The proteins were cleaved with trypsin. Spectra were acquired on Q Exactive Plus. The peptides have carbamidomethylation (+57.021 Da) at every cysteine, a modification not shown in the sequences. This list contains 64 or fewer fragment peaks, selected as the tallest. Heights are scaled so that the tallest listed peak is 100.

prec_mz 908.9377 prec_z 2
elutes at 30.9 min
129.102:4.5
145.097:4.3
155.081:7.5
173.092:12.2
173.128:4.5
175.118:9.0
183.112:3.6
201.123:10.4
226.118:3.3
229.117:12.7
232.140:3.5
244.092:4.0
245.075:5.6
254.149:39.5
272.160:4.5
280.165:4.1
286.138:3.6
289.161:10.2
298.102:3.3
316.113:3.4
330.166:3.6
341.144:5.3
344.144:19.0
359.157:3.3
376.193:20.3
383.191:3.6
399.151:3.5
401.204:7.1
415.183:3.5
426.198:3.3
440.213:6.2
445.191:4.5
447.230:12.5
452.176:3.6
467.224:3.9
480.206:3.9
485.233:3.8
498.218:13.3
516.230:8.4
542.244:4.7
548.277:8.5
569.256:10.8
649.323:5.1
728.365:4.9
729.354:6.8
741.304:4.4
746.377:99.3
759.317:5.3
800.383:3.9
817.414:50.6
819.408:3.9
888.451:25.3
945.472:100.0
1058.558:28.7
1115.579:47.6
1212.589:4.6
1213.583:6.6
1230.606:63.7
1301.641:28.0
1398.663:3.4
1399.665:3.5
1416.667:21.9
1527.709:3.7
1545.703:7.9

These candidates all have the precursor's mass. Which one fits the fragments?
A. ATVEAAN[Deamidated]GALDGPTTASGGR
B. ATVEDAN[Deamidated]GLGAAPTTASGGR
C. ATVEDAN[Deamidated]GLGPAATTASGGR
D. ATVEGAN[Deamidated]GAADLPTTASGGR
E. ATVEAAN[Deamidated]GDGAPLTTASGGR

It is B, ATVEDAN[Deamidated]GLGAAPTTASGGR.

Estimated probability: 99%
Identified fragments: 175.118: y1, 232.140: y2, 289.161: y3, 376.193: y4, 447.230: y5, 548.277: y6, 649.323: y7, 746.377: y8, 817.414: y9, 888.451: y10, 945.472: y11, 1058.558: y12, 1115.579: y13, 1230.606: y14, 1301.641: y15, 1416.667: y16, 1545.703: y17, 173.092: b2, 272.160: b3, 401.204: b4, 516.230: b5, 759.317: b8, 728.365: y8-H2O, 729.354: y8-NH3, 800.383: y9-NH3, 1212.589: y14-H2O, 1213.583: y14-NH3, 1398.663: y16-H2O, 1527.709: y17-H2O, 155.081: b2-H2O, 254.149: b3-H2O, 383.191: b4-H2O, 498.218: b5-H2O, 569.256: b6-H2O, 741.304: b8-H2O, 145.097: a2, 173.128: int. TV-CO, 183.112: int. TV-H2O, 201.123: int. TV, 229.117: int. VE, 244.092: int. AN[Deamidated]G, 245.075: int. ED, 286.138: int. N[Deamidated]GL, 298.102: int. EDA-H2O, 316.113: int. EDA, 330.166: int. TVE, 344.144: int. VED, 415.183: int. VEDA, 445.191: int. TVED, 1399.665: y16-H2O+i